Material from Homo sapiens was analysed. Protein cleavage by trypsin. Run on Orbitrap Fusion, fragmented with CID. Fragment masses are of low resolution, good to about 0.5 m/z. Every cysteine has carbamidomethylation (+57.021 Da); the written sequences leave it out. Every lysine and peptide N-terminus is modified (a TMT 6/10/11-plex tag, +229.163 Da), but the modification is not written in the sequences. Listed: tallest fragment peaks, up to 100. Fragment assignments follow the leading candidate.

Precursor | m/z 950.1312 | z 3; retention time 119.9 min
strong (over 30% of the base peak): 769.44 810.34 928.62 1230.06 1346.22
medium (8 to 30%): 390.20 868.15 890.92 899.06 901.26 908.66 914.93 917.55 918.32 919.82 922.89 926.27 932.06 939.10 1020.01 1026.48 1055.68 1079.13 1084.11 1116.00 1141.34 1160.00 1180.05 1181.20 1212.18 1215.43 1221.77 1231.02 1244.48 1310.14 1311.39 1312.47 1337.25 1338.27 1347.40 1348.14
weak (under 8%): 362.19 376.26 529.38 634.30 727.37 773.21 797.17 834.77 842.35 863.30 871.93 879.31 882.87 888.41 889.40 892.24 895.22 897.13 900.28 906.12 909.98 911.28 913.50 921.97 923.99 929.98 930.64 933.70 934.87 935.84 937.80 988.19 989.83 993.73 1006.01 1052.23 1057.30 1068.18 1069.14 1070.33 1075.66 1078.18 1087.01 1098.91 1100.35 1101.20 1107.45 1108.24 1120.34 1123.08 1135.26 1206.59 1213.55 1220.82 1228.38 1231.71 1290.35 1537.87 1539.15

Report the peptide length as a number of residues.
Residue count: 21.

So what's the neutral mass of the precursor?
With 1.00728 as the proton mass, (m/z − 1.00728) × 3 = 2847.372 Da.

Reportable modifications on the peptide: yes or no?
The answer is no.

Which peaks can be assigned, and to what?
810.34 [y(7)], 1052.23 [y(9)], 769.44 [y(12)++], 890.92 [y(14)++], 1026.48 [y(17)++], 1230.06 [y(20)++], 797.17 [b(4)], 868.15 [b(5)], 1068.18 [b(7)], 1311.39 [b(9)], 834.77 [b(10)++], 863.30 [b(11)++], 899.06 [b(12)++], 1020.01 [b(14)++], 1215.43 [b(18)++], 1337.25 [b(20)++], 939.10 [y(8) or b(6)], 1069.14 [b(7) M+1], 1312.47 [b(9) M+1]

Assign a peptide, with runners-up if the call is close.
CPFYAAEQDKGALEGSSCPFR [99%]

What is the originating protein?
Heme oxygenase 2 (HMOX2, P30519), residues 265 to 285.

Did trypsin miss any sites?
Missed cleavages: 1; C-terminal to K10.

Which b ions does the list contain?
b4, b5, b7, b9, b10, b11, b12, b14, b18 and b20.

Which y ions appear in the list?
y7, y9, y12, y14, y17 and y20.